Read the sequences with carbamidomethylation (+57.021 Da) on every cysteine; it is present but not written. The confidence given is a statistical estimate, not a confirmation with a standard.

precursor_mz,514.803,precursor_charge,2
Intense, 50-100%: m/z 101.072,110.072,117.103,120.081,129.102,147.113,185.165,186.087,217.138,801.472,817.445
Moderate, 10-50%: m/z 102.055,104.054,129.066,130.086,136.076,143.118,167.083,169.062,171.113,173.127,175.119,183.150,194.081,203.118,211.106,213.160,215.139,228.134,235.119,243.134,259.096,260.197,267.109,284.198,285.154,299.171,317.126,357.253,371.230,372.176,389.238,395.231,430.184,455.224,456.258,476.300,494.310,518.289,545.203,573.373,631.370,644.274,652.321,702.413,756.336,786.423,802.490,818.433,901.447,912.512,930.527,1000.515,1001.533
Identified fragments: y1 +K at 147.11, y2 +L at 260.20, y3 +E at 389.24, y4 +E at 518.29, y5 +L at 631.37, y7 +GI at 801.47, b2 +VQ at 228.13, b3 +G at 285.15, y1-H2O at 129.10, y1-NH3 at 130.09, y3-H2O at 371.23, y8-NH3 at 912.51, y8-H2O++ at 456.26, b2-NH3 at 211.11, internal GIL at 284.20, internal QGI at 299.17, internal LEE at 372.18, imm(Q) at 101.07, imm(E) at 102.06
Top hit: VQGILEELK
How sure: 99%
Calculated monoisotopic mass: 1027.5914 Da
Matched intensity: 34%

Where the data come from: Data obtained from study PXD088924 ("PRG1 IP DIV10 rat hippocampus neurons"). The sample was sourced from Rattus norvegicus. Conditions of this sample: material: primary hippocampal neurons, immunoprecipitate; time: 10 days in vitro. The proteins had been digested by trypsin. Note that the instrument was Q Exactive HF-X. Fragment peaks have been charge-reduced to 1+ wherever their charge could be determined.